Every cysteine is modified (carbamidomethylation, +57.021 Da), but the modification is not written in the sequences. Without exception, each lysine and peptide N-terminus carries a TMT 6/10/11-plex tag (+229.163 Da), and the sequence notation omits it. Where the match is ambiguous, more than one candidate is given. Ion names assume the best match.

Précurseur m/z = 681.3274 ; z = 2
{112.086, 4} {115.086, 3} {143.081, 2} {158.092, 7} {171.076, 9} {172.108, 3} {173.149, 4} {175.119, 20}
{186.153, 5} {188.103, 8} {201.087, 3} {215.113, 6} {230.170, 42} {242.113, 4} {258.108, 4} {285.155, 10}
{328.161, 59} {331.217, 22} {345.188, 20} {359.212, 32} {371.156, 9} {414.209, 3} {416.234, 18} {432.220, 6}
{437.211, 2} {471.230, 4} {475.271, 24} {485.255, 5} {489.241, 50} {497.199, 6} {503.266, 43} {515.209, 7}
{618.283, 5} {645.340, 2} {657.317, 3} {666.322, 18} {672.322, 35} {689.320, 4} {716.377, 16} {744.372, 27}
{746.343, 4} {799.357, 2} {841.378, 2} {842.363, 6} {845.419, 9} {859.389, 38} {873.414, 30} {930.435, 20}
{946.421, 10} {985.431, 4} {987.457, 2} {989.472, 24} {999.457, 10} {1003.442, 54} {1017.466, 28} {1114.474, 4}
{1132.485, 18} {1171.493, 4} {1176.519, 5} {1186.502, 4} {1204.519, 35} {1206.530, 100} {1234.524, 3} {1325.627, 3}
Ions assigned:
y3-NH3 328.16
y11 1003.44
y5 489.24
b3 503.27
intact tag 230.17
y9 859.39
precursor-H2O^2+ 672.32
b1 359.21
b7 873.41
b9 1017.47
b6 744.37
a9 989.47
a3 475.27
a1 331.22
y3 345.19
y1 175.12
b8 930.44
b2 416.23
a6 716.38
y10 946.42
b9-H2O 999.46
int. P[Oxidation]GAE 371.16
a7 845.42
int. P[Oxidation]G 171.08
y1-NH3 158.09
int. P[Oxidation]GAEGS 515.21
y9-NH3 842.36
y2-NH3 215.11
y4 432.22
y6 618.28
b3-H2O 485.26
y11-H2O 985.43
immonium R-NH3 112.09
y8 746.34
y7 689.32
int. GSP[Oxidation] 258.11
y5-H2O 471.23
int. P[Oxidation]GA 242.11
y4-H2O 414.21
int. SP[Oxidation] 201.09
y9-H2O 841.38
int. P[Oxidation]G-CO 143.08
Likeliest peptide: EGSP[Oxidation]GAEGSP[Oxidation]GR [leaning, 75%] or none of these [doubtful, 25%]
Precursor neutral mass: 1360.640 Da

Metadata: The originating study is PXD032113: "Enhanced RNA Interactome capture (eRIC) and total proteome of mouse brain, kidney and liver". Sample origin: Mus musculus. Sample details: strain: C57BL/6J; genotype: wild type. Proteins were digested with trypsin. Note that the instrument was Orbitrap Fusion Lumos.